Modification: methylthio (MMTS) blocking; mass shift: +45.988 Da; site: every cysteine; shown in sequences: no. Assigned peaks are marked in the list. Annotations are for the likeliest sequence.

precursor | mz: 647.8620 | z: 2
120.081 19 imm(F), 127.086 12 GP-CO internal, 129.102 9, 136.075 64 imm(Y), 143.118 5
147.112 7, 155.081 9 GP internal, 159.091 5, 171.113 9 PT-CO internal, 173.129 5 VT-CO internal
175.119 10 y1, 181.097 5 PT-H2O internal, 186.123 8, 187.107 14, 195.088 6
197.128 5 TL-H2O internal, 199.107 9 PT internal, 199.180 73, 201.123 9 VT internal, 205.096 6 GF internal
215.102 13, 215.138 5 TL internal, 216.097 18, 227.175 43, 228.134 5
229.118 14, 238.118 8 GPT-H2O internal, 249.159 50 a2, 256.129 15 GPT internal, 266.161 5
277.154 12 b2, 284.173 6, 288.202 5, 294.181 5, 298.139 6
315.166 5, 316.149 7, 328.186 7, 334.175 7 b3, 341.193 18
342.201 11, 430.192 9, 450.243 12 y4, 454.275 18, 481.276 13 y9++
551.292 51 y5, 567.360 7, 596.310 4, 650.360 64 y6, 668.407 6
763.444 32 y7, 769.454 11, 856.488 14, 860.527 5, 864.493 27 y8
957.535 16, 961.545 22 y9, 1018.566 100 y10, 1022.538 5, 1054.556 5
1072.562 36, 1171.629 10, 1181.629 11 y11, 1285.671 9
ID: LYGPTLVTGFAR, 0.99
Calculated monoisotopic mass: 1293.7081 Da
Error: +1.0 ppm
Bond coverage: 9 of 11
Source protein: methylcrotonoyl-CoA carboxylase (Mp_7g14650, A0AAF6BZM1)
Observed mass: 1293.709 Da
Order not shown by the fragments: G9-A11
Likely interfering peptide: ILIDVTNVDTSTTILGHK, charge 3, m/z 647.36; its peaks: y1 147.112, b2 227.175, y2 284.173, y3 341.193, y4 454.275, y5 567.360, y6 668.407, y7 769.454, y8 856.488, y9 957.535, y10 1072.562, y11 1171.629, y12 1285.671

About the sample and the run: Derived from Marchantia polymorpha. Cleavage enzyme: trypsin. The mass spectrometer used was Orbitrap Exploris 480, with HCD as the fragmentation method.